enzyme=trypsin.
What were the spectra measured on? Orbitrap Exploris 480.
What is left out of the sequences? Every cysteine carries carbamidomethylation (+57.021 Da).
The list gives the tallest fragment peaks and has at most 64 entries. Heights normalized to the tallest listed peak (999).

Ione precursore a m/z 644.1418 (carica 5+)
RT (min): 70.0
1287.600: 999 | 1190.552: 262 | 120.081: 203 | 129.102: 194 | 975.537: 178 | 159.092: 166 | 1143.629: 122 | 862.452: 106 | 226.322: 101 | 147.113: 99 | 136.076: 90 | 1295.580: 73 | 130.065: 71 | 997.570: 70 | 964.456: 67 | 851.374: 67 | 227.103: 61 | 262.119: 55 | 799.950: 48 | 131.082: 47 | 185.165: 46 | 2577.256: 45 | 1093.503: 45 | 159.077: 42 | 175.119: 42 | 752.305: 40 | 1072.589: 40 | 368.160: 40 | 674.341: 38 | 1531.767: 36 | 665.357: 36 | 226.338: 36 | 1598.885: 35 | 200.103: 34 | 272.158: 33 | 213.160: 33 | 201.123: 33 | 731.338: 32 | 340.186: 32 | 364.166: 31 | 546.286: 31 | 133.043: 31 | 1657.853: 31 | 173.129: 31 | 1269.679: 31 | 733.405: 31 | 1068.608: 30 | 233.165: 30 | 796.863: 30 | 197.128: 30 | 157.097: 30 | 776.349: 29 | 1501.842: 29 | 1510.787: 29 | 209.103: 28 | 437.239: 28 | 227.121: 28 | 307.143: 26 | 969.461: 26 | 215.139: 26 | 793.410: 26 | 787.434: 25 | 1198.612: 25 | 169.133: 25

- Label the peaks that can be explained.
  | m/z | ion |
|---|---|
| 147.113 | y1 |
| 546.286 | y5 |
| 674.341 | y6 |
| 787.434 | y7 |
| 997.570 | y9 |
| 1068.608 | y10 |
| 1501.842 | y14 |
| 1598.885 | y15 |
| 799.950 | y15^2 |
| 733.405 | b6 |
| 862.452 | b7 |
| 975.537 | b8 |
| 1072.589 | b9 |
| 1143.629 | b10 |
| 665.357 | b11^2 |
| 1531.767 | b13 |
| 129.102 | y1-H2O |
| 201.123 | y2-NH3 |
| 340.186 | internal ELP |
| 120.081 | F immonium |
| 159.092 | W immonium |

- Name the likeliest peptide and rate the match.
  RTPLQHELPAWSDSPSAFKAPLLQEAQAK - 0.99

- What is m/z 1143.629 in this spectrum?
  m/z 1143.629 is labelled b10, which refers to the first 10 residues (RTPLQHELPA), charge 1+.

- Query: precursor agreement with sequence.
  theoretical_mz=644.1418; error=0.0 ppm.

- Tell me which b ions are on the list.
  b6, b7, b8, b9, b10, b11 and b13.

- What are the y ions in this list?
  y1, y5, y6, y7, y9, y10, y14 and y15.